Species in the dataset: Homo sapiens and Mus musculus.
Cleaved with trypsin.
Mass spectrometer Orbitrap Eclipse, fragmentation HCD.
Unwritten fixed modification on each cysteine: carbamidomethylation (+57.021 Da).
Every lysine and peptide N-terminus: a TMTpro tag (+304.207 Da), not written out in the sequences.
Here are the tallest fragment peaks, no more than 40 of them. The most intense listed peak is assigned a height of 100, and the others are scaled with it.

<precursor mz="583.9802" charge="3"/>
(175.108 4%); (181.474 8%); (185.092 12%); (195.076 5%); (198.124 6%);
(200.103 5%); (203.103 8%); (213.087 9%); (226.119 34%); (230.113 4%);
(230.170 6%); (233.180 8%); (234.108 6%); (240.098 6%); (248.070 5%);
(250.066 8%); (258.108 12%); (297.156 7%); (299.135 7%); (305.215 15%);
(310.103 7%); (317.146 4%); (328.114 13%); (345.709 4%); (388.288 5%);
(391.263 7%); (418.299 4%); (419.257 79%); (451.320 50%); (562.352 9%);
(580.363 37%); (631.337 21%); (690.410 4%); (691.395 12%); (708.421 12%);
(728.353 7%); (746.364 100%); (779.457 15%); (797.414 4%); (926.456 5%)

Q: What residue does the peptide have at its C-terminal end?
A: The residue is lysine (K).

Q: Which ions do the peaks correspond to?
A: y1 +K = 451.320, y2 +E = 580.363, y3 +Q = 708.421, y4 +A = 779.457, b1 +N = 419.257, b3 +PD = 631.337, b4 +D = 746.364, y2-H2O = 562.352, y3-H2O = 690.410, y3-NH3 = 691.395, y3-H2O++ = 345.709, b4-H2O = 728.353, a1 = 391.263, int. PD-CO = 185.092, int. PQ-CO = 198.124, int. QA = 200.103, int. PD = 213.087, int. PQ = 226.119, int. QE-CO = 230.113, int. QE-H2O = 240.098, int. QE = 258.108, int. PQA = 297.156, int. PDD = 328.114, whole tag = 305.215

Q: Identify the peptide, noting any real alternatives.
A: NPDDPQAQEK
Estimated probability: 99%
Alternative assignments: none in contention

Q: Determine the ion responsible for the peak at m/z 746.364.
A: mz=746.364; ion=b4; description=the first 4 residues (NPDD), charge 1+

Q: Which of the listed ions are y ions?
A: y1, y2, y3 and y4.